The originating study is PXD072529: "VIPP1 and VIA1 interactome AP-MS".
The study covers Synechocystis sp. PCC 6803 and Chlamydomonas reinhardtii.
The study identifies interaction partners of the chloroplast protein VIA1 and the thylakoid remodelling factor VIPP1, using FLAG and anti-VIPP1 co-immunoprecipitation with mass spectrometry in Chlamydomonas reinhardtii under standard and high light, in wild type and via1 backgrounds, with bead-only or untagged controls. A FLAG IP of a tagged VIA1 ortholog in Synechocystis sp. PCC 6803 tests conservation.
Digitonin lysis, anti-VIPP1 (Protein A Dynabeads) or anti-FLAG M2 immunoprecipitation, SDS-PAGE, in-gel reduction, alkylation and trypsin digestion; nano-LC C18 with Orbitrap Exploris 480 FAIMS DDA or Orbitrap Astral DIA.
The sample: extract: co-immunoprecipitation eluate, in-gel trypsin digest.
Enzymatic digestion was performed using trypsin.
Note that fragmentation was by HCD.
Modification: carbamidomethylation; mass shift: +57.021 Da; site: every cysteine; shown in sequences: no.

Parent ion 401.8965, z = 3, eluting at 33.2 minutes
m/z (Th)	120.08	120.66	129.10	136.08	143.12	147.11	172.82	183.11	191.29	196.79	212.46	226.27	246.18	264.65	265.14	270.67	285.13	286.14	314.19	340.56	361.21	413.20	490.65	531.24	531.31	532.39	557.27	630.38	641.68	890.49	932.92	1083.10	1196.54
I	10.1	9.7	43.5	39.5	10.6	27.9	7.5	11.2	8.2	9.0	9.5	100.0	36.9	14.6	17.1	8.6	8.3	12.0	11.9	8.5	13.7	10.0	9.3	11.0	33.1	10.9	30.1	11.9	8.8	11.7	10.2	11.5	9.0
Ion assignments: 147.11: y1, 246.18: y2, 361.21: y3, 531.31: y5, 630.38: y6, 314.19: b3, 129.10: y1-H2O, 557.27: b5-NH3, 286.14: int(AVD), 136.08: immonium Y
Candidates, best first:
#1 QGKPYVAVDVK [99%]
Mods: none | Molecular formula: C55H90N14O16 | Calculated monoisotopic mass: 1202.6659 Da | Precursor error: +1.4 ppm | Explained intensity: 44% | Cleavages seen: 6 of 10 | Precursor neutral mass: 1202.668 Da | Stretches of unproven order: Q1-K3, P4-Y5, A7-V8